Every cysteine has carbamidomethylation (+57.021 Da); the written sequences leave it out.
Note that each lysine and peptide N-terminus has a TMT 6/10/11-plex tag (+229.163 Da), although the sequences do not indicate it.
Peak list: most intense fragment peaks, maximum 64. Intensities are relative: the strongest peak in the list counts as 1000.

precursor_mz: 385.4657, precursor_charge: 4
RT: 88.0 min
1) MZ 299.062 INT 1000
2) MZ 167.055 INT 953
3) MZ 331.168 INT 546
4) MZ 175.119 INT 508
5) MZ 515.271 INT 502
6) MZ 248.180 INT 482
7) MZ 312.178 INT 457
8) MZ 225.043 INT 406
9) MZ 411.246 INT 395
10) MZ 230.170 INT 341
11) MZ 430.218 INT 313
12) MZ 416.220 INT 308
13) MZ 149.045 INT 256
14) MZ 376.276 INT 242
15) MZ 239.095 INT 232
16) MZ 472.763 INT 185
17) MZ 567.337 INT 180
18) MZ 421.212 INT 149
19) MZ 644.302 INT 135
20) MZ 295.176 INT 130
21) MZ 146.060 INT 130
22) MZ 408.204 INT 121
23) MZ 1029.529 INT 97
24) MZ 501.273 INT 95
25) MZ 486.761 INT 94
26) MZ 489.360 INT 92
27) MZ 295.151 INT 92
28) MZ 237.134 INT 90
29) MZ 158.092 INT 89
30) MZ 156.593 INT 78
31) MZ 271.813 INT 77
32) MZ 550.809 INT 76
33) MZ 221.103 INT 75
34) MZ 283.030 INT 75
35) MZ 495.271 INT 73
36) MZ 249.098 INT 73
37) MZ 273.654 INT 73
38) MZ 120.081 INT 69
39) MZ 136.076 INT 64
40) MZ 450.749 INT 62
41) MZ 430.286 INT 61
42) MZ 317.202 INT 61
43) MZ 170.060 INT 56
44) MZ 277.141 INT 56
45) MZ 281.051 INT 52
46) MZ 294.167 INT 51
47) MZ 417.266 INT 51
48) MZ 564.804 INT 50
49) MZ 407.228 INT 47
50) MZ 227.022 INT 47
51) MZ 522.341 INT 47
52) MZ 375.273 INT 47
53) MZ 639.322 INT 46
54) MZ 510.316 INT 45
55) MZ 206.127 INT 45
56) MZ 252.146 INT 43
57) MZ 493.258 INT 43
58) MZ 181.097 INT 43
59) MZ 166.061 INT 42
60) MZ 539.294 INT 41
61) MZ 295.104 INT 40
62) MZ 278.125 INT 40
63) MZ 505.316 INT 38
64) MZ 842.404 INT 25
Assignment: CRDPTLGVVHR
Probability: 0.99
Close rivals: none
Formula: C62[13C]4H112N21[15N]O18S; Calculated mass: 1537.8350 Da; Matched intensity: 40%; From protein: SPARC-related modular calcium-binding protein 1 (SMOC1, Q9H4F8); Taxon: Homo sapiens
Identified fragments: 331.168 b_3²⁺; 175.119 y_1; 515.271 b_7²⁺; 312.178 y_2; 411.246 y_3; 230.170 cleaved tag; 430.218 b_5²⁺; 567.337 y_5; 421.212 b_5-H2O²⁺; 644.302 b_3-NH3; 1029.529 b_7; 486.761 b_6²⁺; 295.151 y_2-NH3; 158.092 y_1-NH3; 156.593 y_2²⁺; 273.654 b_2²⁺; 294.167 y_2-H2O; 564.804 b_8²⁺; 510.316 y_4; 206.127 y_3²⁺; 842.404 b_5-NH3

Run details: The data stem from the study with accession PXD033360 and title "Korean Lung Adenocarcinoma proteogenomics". Sampled organism(s): Homo sapiens. Sample conditions: material: lung tissue; clinical group: never-smoker lung adenocarcinoma without EGFR or ALK alteration; extract: tryptic peptides, high-pH reversed-phase fraction, global proteome; fraction: 8. Protease for the digest: trypsin. Mass spectrometer Q Exactive, fragmentation HCD.